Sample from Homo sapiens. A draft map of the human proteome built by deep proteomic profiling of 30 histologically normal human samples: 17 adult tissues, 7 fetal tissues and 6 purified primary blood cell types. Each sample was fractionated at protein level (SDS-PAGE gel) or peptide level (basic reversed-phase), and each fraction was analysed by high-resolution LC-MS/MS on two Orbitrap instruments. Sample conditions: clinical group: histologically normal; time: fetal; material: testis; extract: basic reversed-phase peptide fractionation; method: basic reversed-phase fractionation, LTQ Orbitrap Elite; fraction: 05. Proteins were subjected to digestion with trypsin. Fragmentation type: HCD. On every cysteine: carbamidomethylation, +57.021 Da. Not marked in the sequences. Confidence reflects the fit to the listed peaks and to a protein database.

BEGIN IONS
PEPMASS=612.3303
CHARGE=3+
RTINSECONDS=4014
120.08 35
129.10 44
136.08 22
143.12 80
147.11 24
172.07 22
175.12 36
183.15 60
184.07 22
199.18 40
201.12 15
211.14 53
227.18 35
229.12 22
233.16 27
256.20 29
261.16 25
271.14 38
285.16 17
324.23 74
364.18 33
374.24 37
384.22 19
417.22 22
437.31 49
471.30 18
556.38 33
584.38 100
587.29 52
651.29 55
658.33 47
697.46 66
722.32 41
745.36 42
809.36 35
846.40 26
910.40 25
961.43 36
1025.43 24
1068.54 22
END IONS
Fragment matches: y1 at 175.12 | y3 at 417.22 | y5 at 651.29 | y6 at 722.32 | y7 at 809.36 | y8 at 910.40 | y9 at 1025.43 | b2 at 211.14 | b3 at 324.23 | b4 at 437.31 | b5 at 584.38 | b6 at 697.46 | y5-CH4SO at 587.29 | y6-CH4SO at 658.33 | y7-CH4SO at 745.36 | y8-CH4SO at 846.40 | y9-CH4SO at 961.43 | a2 at 183.15 | a5 at 556.38 | internal IL-CO at 199.18 | internal ID-CO at 201.12 | internal IL at 227.18 | internal ID at 229.12 | internal LF-CO at 233.16 | internal LF at 261.16 | internal LLF at 374.24 | F immonium at 120.08
Best hit: PILLFLIDTSASM(+15.99)NQR
Estimated confidence: 0.99
Mods: oxidation on M13; Chemical formula: C81H135N21O25S; Mass error: +1.7 ppm; Bond coverage: 12 of 15; Measured neutral mass: 1833.969 Da